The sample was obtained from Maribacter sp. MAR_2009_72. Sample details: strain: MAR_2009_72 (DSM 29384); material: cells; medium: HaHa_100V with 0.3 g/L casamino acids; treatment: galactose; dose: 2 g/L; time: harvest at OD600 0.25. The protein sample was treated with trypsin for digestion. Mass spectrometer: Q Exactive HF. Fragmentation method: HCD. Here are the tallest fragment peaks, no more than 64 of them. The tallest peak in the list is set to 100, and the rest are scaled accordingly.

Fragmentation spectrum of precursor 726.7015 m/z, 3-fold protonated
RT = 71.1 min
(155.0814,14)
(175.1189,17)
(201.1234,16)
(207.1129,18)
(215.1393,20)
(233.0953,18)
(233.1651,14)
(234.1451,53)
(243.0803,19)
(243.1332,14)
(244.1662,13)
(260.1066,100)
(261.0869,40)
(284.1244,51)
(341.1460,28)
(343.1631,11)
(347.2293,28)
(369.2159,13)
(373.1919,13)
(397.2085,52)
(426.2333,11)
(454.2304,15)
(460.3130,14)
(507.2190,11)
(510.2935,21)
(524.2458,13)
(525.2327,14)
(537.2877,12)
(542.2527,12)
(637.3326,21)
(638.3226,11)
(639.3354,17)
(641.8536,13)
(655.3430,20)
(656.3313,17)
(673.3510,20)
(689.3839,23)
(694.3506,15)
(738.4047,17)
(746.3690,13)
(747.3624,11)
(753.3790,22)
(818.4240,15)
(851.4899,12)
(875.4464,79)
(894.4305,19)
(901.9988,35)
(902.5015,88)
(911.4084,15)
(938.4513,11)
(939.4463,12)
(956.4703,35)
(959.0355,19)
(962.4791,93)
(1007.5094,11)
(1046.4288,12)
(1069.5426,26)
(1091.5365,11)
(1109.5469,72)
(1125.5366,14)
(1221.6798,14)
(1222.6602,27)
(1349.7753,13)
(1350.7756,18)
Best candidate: STGNSILPGEIFSGENDILSK
ID confidence: near certain
Modified residues: none; Theoretical neutral mass: 2177.0852 Da; Precursor error: -1.2 ppm; Backbone bonds with an ion: 10 of 20; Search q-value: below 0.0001; Protein match: Cysteine--tRNA ligase (cysS, A0ABY0UNI0); Location: 291-311; Neutral mass: 2177.083 Da
Interpreted peaks: y9 = 962.48; y8 = 875.45; y10 = 1109.55; y2 = 234.15; internal PGE = 284.12; b10 = 956.47; y3 = 347.23; b11 = 1069.54; y6 = 689.38; y14++ = 753.38; b7 = 673.35; b7-H2O = 655.34; b7-NH3 = 656.33; y7 = 818.42; y4 = 460.31; b10-NH3 = 939.45; b6-H2O = 542.25; y10-H2O = 1091.54; b10-H2O = 938.45; internal NDI = 343.16
Another precursor seems to contribute: MQIPENIKEQLIVELYSK, charge 3, m/z 725.73; its peaks: b2 = 260.11; b3 = 373.19; y3 = 397.21; y4 = 510.29; y5 = 639.34; y6 = 738.40; y7 = 851.49; y10 = 1221.68; y11 = 1349.78